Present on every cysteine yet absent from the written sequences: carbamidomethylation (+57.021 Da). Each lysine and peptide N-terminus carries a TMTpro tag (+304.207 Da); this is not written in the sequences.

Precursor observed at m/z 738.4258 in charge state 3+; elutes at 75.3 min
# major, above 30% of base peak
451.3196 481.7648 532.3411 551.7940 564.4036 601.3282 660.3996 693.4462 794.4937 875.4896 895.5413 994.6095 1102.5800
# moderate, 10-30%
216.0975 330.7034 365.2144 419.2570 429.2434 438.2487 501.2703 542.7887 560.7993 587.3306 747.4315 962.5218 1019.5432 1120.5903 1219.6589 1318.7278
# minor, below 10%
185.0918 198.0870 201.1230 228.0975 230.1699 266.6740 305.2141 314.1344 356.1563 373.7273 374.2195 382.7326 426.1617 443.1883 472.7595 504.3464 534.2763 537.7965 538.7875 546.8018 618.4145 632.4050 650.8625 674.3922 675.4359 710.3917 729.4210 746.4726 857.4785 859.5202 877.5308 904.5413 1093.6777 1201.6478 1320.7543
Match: GGLQSQSGTVVTTEIK
Confidence: confident, 99%
Modifications: only the fixed ones
Chemical formula: C83[13C]14H167N21[15N]4O32
Calculated mass: 2212.2560 Da
Backbone bonds with an ion: 14 of 15
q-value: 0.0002
Protein match: Transcription factor 12 (TCF12, Q99081)
Protein's organism: Homo sapiens
Order not fixed by the main ion series: G1-G2
Assignments: 451.3196 y1 | 564.4036 y2 | 693.4462 y3 | 794.4937 y4 | 895.5413 y5 | 994.6095 y6 | 1093.6777 y7 | 419.2570 b2 | 532.3411 b3 | 660.3996 b4 | 747.4315 b5 | 875.4896 b6 | 962.5218 b7 | 1019.5432 b8 | 1120.5903 b9 | 1219.6589 b10 | 1318.7278 b11 | 675.4359 y3-H2O | 877.5308 y5-H2O | 729.4210 b5-H2O | 857.4785 b6-H2O | 1102.5800 b9-H2O | 1201.6478 b10-H2O | 504.3464 a3 | 632.4050 a4 | 198.0870 internal QS-H2O | 201.1230 internal TV | 216.0975 internal QS | 305.2141 intact tag

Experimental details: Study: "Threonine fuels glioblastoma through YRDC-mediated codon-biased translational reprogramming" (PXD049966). Sample organism: Homo sapiens. Experimental condition: strain: GSC456; material: glioblastoma stem cells; health: glioblastoma; fraction: 04. Enzyme: trypsin. How were the spectra acquired? On Orbitrap Fusion Lumos, using HCD.